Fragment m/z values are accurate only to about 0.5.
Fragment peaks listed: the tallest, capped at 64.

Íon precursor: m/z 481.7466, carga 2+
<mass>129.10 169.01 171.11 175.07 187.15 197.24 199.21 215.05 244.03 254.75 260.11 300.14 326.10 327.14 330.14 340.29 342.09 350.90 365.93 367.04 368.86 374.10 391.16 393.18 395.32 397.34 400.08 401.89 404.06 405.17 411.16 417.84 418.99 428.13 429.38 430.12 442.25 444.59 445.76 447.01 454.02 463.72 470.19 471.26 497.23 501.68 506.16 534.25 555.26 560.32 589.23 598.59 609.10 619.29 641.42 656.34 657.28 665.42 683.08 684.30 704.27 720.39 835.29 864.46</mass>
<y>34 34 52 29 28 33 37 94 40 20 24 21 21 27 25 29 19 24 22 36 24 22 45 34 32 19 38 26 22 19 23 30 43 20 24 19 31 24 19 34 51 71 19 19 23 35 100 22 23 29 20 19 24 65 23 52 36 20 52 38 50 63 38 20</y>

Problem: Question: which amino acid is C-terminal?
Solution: That is lysine (K).

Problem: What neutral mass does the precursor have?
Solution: Mass (neutral) 961.479 Da, computed as (m/z − 1.00728) × 2.

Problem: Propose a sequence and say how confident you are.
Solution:
1) ELTLDM(ox)PK	0.99

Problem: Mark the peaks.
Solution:
129.10  y_1-18
215.05  a_2
244.03  y_2
326.10  b_3-18
374.10  y_3-17
391.16  y_3
506.16  y_4
619.29  y_5
720.39  y_6

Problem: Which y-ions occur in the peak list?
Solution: y2, y3, y4, y5 and y6.